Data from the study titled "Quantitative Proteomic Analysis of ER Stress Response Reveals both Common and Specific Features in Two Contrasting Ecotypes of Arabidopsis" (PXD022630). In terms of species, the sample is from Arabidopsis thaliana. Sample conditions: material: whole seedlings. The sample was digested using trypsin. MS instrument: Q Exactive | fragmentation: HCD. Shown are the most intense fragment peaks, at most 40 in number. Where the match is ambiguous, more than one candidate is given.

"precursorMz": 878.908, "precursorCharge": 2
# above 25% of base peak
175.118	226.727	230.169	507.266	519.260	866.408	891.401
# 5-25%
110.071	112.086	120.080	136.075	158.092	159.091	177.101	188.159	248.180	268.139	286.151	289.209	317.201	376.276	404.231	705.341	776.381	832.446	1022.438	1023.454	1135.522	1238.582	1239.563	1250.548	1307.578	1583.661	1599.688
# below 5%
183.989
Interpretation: [TMT6plex]-SSDWADMIDGFQR
How sure: 99%
Other candidates: nothing close
PTMs: a TMT 6/10/11-plex tag on the N-terminus; Calculated mass: 1755.8089 Da; Share of listed intensity explained: 73%; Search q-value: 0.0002; Observed mass: 1755.801 Da; Residues the ladder does not order: F11-Q12
Peak identities:
mz,ion
507.266,y4
230.169,whole tag
891.401,b6
519.260,b3
175.118,y1
866.408,y7
120.080,Imm-F
1022.438,b7
286.151,y2-NH3
705.341,b4
1250.548,b9
1023.454,b7 M+1
159.091,Imm-W
776.381,b5
317.201,b1
1135.522,b8
158.092,y1-NH3
289.209,a1
1307.578,b10
112.086,Imm-R-NH3
404.231,b2